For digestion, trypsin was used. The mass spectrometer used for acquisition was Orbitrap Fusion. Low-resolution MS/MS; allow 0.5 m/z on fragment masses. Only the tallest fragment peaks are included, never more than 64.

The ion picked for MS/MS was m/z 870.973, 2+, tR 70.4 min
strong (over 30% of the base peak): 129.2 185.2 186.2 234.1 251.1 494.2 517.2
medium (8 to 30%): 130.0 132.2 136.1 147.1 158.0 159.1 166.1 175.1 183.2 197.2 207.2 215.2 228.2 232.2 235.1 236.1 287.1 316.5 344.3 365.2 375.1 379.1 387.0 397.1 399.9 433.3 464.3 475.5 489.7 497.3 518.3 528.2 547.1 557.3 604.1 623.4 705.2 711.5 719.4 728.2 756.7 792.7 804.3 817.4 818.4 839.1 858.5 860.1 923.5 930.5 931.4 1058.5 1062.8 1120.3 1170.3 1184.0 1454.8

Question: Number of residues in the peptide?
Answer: A total of 16 residues.

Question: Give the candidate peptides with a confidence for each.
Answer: TGKPLVDVIVDEAEQK
How sure: very strong
Runners-up: none

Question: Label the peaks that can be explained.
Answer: 129.2 (y1-H2O+), 147.1 (y1+), 159.1 (b2+), 287.1 (b3+), 497.3 (b5+), 604.1 (y5+), 711.5 (b7+), 719.4 (y6+), 728.2 (y13++), 923.5 (b9+), 1454.8 (y13+)

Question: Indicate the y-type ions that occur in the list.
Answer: y1, y5, y6 and y13.

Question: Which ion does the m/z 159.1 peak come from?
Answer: The ion at m/z 159.1 is b2+, corresponding to the first 2 residues (TG), charge 1+.